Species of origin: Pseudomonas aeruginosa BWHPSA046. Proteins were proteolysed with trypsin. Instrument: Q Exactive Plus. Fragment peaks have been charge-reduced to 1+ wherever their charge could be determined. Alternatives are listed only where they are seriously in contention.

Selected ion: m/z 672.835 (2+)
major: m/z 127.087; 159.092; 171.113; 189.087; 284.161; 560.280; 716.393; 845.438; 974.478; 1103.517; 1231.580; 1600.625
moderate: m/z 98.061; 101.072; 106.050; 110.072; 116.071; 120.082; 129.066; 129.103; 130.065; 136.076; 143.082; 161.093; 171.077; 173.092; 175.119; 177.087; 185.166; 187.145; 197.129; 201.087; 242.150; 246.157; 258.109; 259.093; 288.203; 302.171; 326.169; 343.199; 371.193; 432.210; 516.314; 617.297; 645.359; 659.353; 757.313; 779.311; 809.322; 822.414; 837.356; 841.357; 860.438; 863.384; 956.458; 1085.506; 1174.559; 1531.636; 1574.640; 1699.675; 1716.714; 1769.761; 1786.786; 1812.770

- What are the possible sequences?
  {"LGAEEEAEEVLR": "almost certain, 99%"}

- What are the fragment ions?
  101.072 (internal GA-CO), 129.066 (internal GA), 171.113 (b2), 173.092 (internal AE-CO), 175.119 (y1), 201.087 (internal AE), 242.150 (b3), 258.109 (internal GAE), 259.093 (internal EE), 288.203 (y2), 343.199 (a4), 371.193 (b4), 516.314 (y4), 645.359 (y5), 716.393 (y6), 845.438 (y7), 974.478 (y8), 1085.506 (y9-H2O), 1103.517 (y9), 1174.559 (y10), 1231.580 (y11)

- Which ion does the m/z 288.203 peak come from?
  For m/z 288.203, the assignment is y2: the last 2 residues (LR), charge 1+.

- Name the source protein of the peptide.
  Heme biosynthesis protein HemY (CAZ10_00085, A0A072ZIZ5), residues 283 to 294; number of other genes with the same peptide: 4.

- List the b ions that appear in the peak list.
  b2, b3 and b4.

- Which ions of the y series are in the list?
  y1, y2, y4, y5, y6, y7, y8, y9, y10 and y11.